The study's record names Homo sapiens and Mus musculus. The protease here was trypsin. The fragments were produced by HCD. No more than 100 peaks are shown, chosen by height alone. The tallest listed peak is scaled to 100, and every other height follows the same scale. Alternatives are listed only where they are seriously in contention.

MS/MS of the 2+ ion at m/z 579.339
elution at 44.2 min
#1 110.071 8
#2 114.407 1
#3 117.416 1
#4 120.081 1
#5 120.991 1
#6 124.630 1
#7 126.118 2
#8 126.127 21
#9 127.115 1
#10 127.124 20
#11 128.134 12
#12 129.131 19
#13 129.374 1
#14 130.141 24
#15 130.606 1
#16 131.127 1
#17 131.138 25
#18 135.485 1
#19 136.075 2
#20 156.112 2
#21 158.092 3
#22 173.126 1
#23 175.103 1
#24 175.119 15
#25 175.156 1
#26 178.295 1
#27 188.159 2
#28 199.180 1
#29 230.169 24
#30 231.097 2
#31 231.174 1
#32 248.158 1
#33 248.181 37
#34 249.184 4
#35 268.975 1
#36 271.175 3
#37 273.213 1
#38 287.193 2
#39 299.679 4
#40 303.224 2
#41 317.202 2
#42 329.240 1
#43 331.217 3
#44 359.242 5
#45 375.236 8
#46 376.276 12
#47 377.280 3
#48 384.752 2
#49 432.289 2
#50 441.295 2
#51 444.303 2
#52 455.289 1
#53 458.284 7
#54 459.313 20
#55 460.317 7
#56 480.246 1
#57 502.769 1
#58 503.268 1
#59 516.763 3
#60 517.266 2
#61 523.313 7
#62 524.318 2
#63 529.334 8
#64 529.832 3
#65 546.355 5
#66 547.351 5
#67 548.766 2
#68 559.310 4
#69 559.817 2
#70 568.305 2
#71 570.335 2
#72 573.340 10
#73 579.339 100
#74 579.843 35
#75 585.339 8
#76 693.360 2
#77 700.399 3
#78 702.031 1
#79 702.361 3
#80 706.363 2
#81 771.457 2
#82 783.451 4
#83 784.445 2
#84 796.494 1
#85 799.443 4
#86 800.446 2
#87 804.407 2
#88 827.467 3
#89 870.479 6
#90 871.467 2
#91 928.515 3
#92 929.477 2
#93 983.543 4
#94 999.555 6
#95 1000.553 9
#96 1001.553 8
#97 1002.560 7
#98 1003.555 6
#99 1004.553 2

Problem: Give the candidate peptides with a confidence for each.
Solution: (tmt)-TIEPEALR (very likely, 95%)

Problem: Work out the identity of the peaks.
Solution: 579.339 p(2+), 579.843 p(2+) iso1, 131.138 reporter, 230.169 intact tag, 130.141 reporter, 126.127 reporter, 127.124 reporter, 129.131 reporter, 175.119 y1, 128.134 reporter, 573.340 b3, 585.339 y5, 870.479 b6, 359.242 y3, 799.443 b5, 331.217 b1, 827.467 y7, 158.092 y1-17, 271.175 y2-17, 303.224 a1, 570.335 p-18(2+), 444.303 b2, 126.118 reporter, 568.305 y5-17, 800.446 b5 iso1, 231.174 intact tag iso1

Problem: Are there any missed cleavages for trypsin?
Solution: Missed sites: 0.

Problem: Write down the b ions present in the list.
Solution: b1, b2, b3, b5 and b6.

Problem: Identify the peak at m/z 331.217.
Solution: m/z 331.217 represents b1, namely the first residue (T), charge 1+.